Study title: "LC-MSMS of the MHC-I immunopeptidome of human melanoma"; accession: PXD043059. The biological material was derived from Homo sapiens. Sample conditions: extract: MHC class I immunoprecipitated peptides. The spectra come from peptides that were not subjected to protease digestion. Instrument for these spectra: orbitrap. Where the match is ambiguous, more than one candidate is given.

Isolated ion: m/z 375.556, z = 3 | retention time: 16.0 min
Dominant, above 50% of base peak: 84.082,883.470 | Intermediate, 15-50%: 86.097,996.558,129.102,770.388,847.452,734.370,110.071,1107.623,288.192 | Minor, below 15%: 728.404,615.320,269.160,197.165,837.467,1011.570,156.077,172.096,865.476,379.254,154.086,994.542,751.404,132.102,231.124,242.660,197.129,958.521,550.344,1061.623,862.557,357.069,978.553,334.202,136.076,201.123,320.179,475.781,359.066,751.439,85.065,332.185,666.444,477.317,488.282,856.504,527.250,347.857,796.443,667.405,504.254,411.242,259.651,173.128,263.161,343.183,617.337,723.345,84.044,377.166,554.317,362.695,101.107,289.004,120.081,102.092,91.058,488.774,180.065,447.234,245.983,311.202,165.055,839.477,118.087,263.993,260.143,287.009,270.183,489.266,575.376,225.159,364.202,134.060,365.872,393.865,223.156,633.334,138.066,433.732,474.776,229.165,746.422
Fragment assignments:
132.10  y1
269.16  y2
667.41  y5
334.20  y5^2
796.44  y6
883.47  y7
996.56  y8
728.40  b6
856.50  b7
433.73  y7-17^2
978.55  y8-18
225.16  b2-17
311.20  b3-18
839.48  b7-17
488.28  b8-18^2
488.77  b8-17^2
101.11  a1
84.04  imm E-18
84.08  imm K-17
86.10  imm L/I
110.07  imm H
Match: KISENRKHL
How sure: very strong
Mods: none
Calculated mass: 1123.6462 Da
Share of listed intensity explained: 45%
Bonds covered: 7 of 8
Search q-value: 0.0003